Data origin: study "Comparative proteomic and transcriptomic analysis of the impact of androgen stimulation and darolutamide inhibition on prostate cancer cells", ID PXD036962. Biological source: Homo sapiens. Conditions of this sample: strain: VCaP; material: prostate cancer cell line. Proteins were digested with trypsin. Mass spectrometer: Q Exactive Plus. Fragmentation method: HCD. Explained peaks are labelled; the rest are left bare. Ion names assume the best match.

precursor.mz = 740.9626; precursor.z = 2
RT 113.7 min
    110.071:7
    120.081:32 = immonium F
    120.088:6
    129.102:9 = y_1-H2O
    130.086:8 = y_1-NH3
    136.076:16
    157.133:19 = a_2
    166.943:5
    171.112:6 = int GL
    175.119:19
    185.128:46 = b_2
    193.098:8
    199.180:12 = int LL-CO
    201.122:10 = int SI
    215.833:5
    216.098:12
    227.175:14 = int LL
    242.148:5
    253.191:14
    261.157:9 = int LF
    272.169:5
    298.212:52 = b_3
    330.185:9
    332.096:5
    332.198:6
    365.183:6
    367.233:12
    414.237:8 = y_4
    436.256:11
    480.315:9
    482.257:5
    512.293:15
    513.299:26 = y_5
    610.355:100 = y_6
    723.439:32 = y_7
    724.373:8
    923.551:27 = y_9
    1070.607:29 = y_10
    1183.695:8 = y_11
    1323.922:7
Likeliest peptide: ALLLFSIIPVD(-h2o)GLK (0.85); none of these (0.15)
Modifications: dehydration on D11 | Calculated monoisotopic mass: 1479.9065 Da | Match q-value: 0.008 | Source protein: Androgen receptor (AR, P10275) | Position in protein: 810-823 | Species: Homo sapiens | Order not fixed by the main ion series: A1-L2, S6-I7, D11-K14